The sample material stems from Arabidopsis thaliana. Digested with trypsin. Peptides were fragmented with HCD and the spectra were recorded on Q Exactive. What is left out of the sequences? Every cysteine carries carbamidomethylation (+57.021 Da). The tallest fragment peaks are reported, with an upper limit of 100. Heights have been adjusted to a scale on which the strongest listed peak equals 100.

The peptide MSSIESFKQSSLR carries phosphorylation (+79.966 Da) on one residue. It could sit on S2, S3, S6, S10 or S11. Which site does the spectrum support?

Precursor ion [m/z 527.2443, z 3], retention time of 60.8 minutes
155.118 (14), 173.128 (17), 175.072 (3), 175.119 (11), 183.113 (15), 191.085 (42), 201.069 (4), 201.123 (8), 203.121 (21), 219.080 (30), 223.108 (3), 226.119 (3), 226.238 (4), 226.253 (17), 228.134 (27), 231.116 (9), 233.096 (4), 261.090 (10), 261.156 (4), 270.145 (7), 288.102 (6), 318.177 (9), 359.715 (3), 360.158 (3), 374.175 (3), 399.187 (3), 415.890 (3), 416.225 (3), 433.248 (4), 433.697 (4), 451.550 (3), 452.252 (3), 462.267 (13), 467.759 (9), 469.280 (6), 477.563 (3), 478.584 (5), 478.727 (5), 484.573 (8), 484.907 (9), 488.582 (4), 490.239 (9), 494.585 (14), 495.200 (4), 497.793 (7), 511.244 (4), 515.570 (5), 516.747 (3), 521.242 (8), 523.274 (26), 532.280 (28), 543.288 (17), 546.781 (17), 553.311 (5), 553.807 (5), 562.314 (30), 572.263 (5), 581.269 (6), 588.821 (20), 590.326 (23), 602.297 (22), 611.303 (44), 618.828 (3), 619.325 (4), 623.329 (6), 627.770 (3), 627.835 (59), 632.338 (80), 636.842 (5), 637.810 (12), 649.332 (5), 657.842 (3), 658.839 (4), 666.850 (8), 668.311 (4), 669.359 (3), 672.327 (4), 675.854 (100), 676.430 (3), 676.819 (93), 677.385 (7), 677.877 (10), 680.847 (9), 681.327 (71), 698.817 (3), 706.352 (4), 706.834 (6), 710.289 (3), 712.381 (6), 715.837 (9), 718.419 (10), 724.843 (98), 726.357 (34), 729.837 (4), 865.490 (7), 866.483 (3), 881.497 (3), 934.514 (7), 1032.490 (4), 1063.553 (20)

The fragment evidence, y9^2 at 581.269, y10^2 at 637.810 and y8 at 1032.490, agrees with S6 but not with S3. When tested against b2 at 219.080, y10^2 at 637.810 and y11^2 at 681.327, the placement at S6 holds and the placement at S2 does not. Compatible with y4 at 462.267, y5 at 590.326 and y6 at 718.419: S6. Not compatible: S10. The site is S6, and the peptide is written MSSIES[Phospho]FKQSSLR.

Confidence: 99%
Labelled peaks:
* 675.854 = y12-H3PO4^2
* 724.843 = y12^2
* 632.338 = y11-H3PO4^2
* 681.327 = y11^2
* 191.085 = a2
* 219.080 = b2
* 532.280 = y9-H3PO4^2
* 590.326 = y5
* 1063.553 = y9-H3PO4
* 588.821 = y10-H3PO4^2
* 173.128 = int SI-CO
* 183.113 = int SI-H2O
* 494.585 = parent-H3PO4^3
* 462.267 = y4
* 637.810 = y10^2
* 175.119 = y1
* 718.419 = y6
* 715.837 = y12-H2O^2
* 467.759 = y8-H3PO4^2
* 201.123 = int SI
* 521.242 = parent-H2O^3
* 865.490 = y7
* 934.514 = y8-H3PO4
* 581.269 = y9^2
* 288.102 = b3-H2O
* 572.263 = y9-H2O^2
* 201.069 = b2-H2O
* 672.327 = y11-H2O^2
* 433.248 = y7^2
* 1032.490 = y8
* 516.747 = y8^2
* 359.715 = y6^2
* 175.072 = int SS